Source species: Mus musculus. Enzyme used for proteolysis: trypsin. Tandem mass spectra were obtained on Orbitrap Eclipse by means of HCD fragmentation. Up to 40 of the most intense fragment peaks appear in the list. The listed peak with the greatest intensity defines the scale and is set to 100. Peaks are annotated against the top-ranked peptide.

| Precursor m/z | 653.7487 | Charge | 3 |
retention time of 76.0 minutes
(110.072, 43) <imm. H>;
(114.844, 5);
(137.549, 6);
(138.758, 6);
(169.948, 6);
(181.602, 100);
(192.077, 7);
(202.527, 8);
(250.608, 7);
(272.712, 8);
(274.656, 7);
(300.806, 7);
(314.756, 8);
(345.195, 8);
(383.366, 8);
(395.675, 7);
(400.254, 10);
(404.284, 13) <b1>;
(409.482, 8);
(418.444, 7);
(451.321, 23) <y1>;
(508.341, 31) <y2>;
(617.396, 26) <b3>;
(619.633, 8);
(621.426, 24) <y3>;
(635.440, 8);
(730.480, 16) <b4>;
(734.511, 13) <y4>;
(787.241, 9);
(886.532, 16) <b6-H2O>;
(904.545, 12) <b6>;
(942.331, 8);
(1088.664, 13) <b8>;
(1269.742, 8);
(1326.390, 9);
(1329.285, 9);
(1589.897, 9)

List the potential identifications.
[TMTpro]-VVNLSSIAHLIGK[TMTpro] (0.99)

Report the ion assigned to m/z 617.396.
The peak at m/z 617.396 is assigned to b3, which represents the first 3 residues (VVN), charge 1+.